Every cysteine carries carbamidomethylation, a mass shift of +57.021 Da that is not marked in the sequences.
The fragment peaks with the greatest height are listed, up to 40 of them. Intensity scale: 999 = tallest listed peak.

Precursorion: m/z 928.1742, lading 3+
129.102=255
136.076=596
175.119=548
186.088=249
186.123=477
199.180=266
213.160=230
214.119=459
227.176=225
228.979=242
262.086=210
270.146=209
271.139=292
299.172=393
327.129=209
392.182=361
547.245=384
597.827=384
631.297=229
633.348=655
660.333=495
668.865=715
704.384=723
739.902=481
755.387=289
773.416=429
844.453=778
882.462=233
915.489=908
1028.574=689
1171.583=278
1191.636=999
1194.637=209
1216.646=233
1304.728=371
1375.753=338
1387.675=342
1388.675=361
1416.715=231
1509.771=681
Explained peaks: 175.119 y1; 547.245 y4; 660.333 y5; 773.416 y6; 844.453 y7; 915.489 y8; 1028.574 y9; 1191.636 y10; 1304.728 y11; 1375.753 y12; 214.119 b2; 271.139 b3; 597.827 b13^2; 633.348 b14^2; 668.865 b15^2; 704.384 b16^2; 739.902 b17^2; 186.123 a2; 199.180 internal-LL-CO; 227.176 internal-LL; 136.076 immonium Y
Candidate sequences:
1) NVGLTAGKDPAGLAAAAIYIAALLNEER (confidence 0.99)
PTMs: none
Calculated monoisotopic mass: 2781.5025 Da
Error: -0.6 ppm
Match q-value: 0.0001
Order not fixed by the main ion series: N1-V2, L4-L13, N25-E27

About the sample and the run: Sample conditions: organism: Metallosphaera javensis; material: whole cells; treatment: none (host monoculture). The protein sample was treated with trypsin for digestion. Fragmentation was carried out by HCD, with Orbitrap Exploris 480 as the instrument.